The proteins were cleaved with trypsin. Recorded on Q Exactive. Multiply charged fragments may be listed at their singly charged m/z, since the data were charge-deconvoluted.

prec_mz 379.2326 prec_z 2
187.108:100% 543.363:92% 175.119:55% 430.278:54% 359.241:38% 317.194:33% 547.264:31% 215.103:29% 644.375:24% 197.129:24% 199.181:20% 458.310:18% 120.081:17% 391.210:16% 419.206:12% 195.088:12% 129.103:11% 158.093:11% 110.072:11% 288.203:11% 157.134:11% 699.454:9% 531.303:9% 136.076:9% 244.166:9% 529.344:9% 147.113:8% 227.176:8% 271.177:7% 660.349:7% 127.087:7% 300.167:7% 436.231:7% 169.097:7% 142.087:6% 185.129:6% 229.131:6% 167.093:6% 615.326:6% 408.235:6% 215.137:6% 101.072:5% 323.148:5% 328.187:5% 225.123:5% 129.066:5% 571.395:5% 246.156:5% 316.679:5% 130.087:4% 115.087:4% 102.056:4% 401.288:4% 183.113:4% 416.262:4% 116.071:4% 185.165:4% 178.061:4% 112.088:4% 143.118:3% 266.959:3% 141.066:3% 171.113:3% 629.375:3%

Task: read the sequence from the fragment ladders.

The precursor ion (m/z 379.2326, charge 2+) has a neutral mass of 756.451 Da.

y-ion series, C-terminus onward, starting at 19.018 (water plus a proton):
y1 175.119: +156.101 = R
y2 246.156: +71.037 = A
y3 317.194: +71.038 = A
y4 430.278: +113.084 = L/I
y5 543.363: +113.085 = L/I
The gap from the last y ion to the whole peptide (MH+) is 214.09, which corresponds to a gap (could be D + V, in either order)

From a start of one proton (1.007), the b ions read from the N-terminal end:
b2 215.103: +214.096 = a gap (could be D + V, in either order)
b3 328.187: +113.084 = L/I

Together the steps give <gap 214.096>LLAAR, with each open stretch written as its mass. Mass does not tell L from I, so L stands for either.

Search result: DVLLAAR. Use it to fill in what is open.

The gap of 214.096 is DV, calculated 214.095.
Calculated mass 756.449 Da; observed 756.451 Da.

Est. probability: 98%
Ions assigned: 175.119 y1, 246.156 y2, 317.194 y3, 430.278 y4, 543.363 y5, 215.103 b2, 328.187 b3, 158.093 y1-NH3, 229.131 y2-NH3, 300.167 y3-NH3, 187.108 a2, 157.134 int. LA-CO, 185.129 int. LA, 199.181 int. LL-CO, 227.176 int. LL, 112.088 immonium R-NH3